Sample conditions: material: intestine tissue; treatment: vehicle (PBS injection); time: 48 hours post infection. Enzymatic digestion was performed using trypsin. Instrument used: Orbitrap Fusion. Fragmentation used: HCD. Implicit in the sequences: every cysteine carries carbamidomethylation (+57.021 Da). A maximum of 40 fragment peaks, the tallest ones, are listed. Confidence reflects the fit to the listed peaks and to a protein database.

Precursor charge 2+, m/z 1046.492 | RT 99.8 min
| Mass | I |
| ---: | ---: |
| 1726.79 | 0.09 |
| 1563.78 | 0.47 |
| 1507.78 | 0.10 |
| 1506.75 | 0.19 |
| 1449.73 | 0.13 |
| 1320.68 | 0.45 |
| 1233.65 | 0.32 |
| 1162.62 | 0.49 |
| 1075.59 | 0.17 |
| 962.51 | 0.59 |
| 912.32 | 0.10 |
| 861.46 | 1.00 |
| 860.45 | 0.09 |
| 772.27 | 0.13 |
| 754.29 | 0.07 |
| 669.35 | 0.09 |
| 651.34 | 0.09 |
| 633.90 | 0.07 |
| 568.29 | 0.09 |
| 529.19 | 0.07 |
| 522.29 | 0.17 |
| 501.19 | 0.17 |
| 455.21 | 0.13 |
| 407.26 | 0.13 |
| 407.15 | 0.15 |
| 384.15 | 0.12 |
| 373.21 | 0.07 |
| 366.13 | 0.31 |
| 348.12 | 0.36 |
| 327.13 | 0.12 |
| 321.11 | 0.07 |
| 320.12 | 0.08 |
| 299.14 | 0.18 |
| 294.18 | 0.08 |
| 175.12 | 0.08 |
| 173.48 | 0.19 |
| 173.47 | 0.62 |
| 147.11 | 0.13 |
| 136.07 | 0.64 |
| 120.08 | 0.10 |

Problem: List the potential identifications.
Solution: N[+0.9840]SYYGGESASITPLEDLFK
Reliability: 98%

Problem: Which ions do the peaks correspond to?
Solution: F immonium = 120.08, Y immonium = 136.07, y1 = 147.11, y2 = 294.18, int(YY-CO) = 299.14, int(YY) = 327.13, b3-H2O = 348.12, b3 = 366.13, int(ASIT) = 373.21, int(YYG) = 384.15, int(YGGE) = 407.15, y3 = 407.26, int(PLED) = 455.21, a4 = 501.19, y4 = 522.29, b4 = 529.19, int(PLEDL) = 568.29, y5 = 651.34, b7 = 772.27, y7 = 861.46, b9-H2O = 912.32, y8 = 962.51, y9 = 1075.59, y10 = 1162.62, y11 = 1233.65, y12 = 1320.68, y13 = 1449.73, y14 = 1506.75, y15 = 1563.78

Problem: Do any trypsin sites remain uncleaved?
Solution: None.

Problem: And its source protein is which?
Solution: Rab GDP dissociation inhibitor (ROHU_025571, A0A498MEQ4), residues 257 to 275; it is shared, with other genes numbering 1.